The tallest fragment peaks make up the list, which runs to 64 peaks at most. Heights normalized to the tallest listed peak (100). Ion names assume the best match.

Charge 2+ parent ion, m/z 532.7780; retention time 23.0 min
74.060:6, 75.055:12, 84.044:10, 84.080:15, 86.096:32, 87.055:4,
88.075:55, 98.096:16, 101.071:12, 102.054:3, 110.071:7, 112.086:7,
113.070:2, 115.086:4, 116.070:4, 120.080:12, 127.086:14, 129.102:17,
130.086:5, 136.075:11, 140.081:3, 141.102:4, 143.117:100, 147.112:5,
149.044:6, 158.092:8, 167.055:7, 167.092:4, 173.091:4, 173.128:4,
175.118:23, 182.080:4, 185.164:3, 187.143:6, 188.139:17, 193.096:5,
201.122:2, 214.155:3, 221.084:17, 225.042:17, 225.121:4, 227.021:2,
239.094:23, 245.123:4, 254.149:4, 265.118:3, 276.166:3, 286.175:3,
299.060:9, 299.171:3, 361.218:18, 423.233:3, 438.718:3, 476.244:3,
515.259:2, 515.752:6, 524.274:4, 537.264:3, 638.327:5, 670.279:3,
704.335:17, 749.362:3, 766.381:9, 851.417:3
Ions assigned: 175.118 = y1 +R; 361.218 = y3 +VS; 476.244 = y4 +D; 851.417 = y7 +FVE; 704.335 = b5; 158.092 = y1-NH3; 245.123 = y2-NH3; 84.044 = E-H2O immonium; 102.054 = E immonium; 112.086 = R-NH3 immonium; 120.080 = F immonium
Matches:
#1 [+57.0215]-RFVEDVSR (35%)
#2 none of these (65%)
Neutral mass: 1063.541 Da

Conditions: Experimental condition: genotype: wild type. Proteins were cut into peptides with trypsin. Fragmentation: HCD.